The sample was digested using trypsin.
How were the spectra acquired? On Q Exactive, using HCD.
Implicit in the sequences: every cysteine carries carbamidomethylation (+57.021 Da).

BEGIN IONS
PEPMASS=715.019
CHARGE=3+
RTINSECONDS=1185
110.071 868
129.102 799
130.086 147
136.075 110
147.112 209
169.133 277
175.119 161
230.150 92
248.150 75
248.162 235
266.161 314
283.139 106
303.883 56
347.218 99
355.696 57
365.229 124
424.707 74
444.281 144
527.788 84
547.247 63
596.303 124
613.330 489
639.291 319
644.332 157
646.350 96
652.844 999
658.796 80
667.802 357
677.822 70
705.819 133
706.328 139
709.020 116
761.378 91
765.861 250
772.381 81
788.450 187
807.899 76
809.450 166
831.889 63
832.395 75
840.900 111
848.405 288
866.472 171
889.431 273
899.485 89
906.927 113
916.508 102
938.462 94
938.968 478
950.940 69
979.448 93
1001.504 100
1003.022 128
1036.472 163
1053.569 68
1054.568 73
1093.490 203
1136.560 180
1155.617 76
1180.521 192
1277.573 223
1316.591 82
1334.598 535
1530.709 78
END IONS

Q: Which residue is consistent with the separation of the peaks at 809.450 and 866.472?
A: A gap of 57.022 fits glycine (G), residue mass 57.021.

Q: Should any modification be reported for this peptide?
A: No, none to report.

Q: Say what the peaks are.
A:
| m/z | ion |
|---|---|
| 1334.598 | y13 |
| 613.330 | b6 |
| 667.802 | y13++ |
| 639.291 | y12++ |
| 266.161 | y4++ |
| 848.405 | y7 |
| 765.861 | y15++ |
| 1277.573 | y12 |
| 1093.490 | y10 |
| 1180.521 | y11 |
| 866.472 | b9 |
| 809.450 | b8 |
| 1036.472 | y9 |
| 175.119 | y1 |
| 596.303 | b6-NH3 |
| 709.020 | prec-H2O+++ |
| 906.927 | y18++ |
| 283.139 | internal PAN |
| 646.350 | y5 |
| 979.448 | y8 |
| 230.150 | b2 |
| 761.378 | y6 |
| 1316.591 | y13-H2O |
| 658.796 | y13-H2O++ |
| 1530.709 | y15 |
| 424.707 | y7++ |
| 547.247 | y10++ |
| 355.696 | b7++ |

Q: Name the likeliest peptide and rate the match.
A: KTTPANPVGPSGGMSDDDKIR - secure, 99%
Further peaks fit a co-eluting peptide: HKVYACEVTHQGLSSPVTK, 3+, precursor 714.37. Ions: y1 147.112, y2 248.162, b3 365.229, y4 444.281, y8 788.450, y9 916.508, y10 1053.569